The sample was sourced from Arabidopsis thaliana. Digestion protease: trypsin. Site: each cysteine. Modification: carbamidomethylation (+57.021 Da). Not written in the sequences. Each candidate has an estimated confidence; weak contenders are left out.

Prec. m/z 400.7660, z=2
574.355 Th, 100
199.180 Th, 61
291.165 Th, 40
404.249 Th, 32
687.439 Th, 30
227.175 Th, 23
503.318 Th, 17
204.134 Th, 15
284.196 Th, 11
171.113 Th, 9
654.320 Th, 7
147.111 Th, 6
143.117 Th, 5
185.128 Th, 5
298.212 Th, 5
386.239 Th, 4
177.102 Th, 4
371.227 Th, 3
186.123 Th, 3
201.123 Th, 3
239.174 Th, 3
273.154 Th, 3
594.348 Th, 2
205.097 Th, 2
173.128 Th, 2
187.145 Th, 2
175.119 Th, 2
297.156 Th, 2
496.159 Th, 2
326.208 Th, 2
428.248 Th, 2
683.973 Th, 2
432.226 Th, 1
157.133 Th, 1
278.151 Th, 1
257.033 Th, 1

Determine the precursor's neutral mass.
Computed: 799.517 Da. Method: (m/z − 1.00728) × 2.

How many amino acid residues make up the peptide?
8 residues.

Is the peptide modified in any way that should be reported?
Nope.

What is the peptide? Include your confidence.
* LLAVLSGK (near certain, 99%)

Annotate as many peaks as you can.
y1 147.11, y2 204.13, y3 291.17, y4 404.25, y5 503.32, y6 574.36, y7 687.44, b2 227.18, b3 298.21, y2-H2O 186.12, y3-H2O 273.15, y4-H2O 386.24, a2 199.18, int AV-CO 143.12, int LA-CO 157.13, int AV 171.11, int LS-CO 173.13, int LA 185.13, int LS 201.12, int LAV 284.20, int AVLS 371.23

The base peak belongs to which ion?
Ion y6 is the peak at m/z 574.355: the last 6 residues (AVLSGK), charge 1+.

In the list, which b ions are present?
b2 and b3.